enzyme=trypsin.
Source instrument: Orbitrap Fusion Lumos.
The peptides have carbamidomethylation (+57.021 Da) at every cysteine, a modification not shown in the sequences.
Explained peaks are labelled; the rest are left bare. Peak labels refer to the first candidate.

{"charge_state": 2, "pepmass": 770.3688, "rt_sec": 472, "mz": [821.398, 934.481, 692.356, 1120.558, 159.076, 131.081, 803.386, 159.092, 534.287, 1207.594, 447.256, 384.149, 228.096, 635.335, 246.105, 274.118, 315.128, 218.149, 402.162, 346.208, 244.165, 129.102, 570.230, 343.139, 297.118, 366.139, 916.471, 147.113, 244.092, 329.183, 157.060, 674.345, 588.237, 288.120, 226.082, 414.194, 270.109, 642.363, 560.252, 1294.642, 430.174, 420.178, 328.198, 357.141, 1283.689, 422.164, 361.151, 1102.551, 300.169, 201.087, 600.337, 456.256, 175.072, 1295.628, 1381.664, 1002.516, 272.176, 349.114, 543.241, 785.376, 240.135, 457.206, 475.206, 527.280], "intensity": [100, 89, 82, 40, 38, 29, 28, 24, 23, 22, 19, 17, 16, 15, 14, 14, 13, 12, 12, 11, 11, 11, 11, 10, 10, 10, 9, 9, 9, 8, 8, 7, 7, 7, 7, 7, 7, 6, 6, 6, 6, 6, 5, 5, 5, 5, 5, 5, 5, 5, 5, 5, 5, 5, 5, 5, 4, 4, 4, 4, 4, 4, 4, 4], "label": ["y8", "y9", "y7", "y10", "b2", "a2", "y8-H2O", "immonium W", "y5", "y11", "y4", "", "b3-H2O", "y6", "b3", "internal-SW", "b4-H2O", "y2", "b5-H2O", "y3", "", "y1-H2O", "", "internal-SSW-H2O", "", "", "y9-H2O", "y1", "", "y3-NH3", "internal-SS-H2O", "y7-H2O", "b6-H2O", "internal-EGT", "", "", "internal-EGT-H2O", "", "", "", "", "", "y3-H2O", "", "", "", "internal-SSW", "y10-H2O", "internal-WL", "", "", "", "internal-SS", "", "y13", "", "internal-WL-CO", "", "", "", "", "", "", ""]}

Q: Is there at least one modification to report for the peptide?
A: The answer is no.

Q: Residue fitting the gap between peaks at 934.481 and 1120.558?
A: The separation is 186.077, consistent with tryptophan (W) at residue mass 186.079.

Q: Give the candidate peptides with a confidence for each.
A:
  SASSSWLEGTSTQAK | 99%

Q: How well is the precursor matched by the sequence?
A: m/z (calc) = 770.3679; error = +1.2 ppm.

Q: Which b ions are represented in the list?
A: b2 and b3.

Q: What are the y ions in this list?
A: y1, y2, y3, y4, y5, y6, y7, y8, y9, y10, y11 and y13.

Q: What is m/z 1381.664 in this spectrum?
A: Assignment for m/z 1381.664: y13, i.e. the last 13 residues (SSSWLEGTSTQAK), charge 1+.